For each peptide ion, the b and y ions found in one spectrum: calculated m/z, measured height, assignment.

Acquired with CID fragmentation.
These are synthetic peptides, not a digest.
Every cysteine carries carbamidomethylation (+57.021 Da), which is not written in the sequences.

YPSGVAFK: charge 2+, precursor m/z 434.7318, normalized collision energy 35
353.2001,999 y7++
608.3402,747 y6
705.3930,439 y7
261.1234,304 b2
261.1577,304 y5++
521.3082,77 y5
722.3508,49 b7
348.1554,40 b3
365.2183,39 y3
147.1128,38 y1
294.1812,27 y2
464.2867,18 y4
575.2824,18 b6
504.2453,18 b5
304.6738,17 y6++
405.1768,7 b4

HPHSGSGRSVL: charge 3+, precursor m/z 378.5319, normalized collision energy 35
498.7647,999 y10++
372.1779,872 b3
235.1190,518 b2
501.7468,397 b10++
618.3569,196 y6
450.2383,195 y9++
302.1353,188 b6++
258.6193,182 b5++
132.1019,166 y1
531.3250,140 y5
230.1086,130 b4++
675.3784,113 y7
186.5926,91 b3++
762.4105,76 y8
452.2126,34 b9++
309.6821,30 y6++
330.6461,25 b7++
408.6966,24 b8++
474.3035,22 y4
231.1703,18 y2
318.2024,17 y3
459.2099,14 b4
516.2314,12 b5
603.2634,2 b6

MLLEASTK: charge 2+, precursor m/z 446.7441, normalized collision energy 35
648.3563,999 y6
245.1318,319 b2
535.2722,172 y5
761.4404,153 y7
358.2159,71 b3
406.2296,62 y4
335.1925,28 y3
487.2585,28 b4
558.2956,14 b5
324.6818,13 y6++
248.1605,10 y2
645.3276,10 b6
381.2238,8 y7++
746.3753,5 b7
147.1128,4 y1
268.1397,1 y5++

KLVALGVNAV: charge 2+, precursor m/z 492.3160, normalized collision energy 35
525.3759,999 b5
433.7766,777 b9++
459.2562,623 y5
681.4658,513 b7
643.3774,290 y7
303.1663,271 y3
795.5087,270 b8
341.2365,245 b7++
341.2547,245 b3
866.5458,224 b9
412.2918,218 b4
572.3402,172 y6
189.1234,103 y2
398.2580,72 b8++
582.3973,64 b6
402.2347,48 y4
742.4457,43 y8
242.1863,28 b2
855.5298,4 y9
263.1916,2 b5++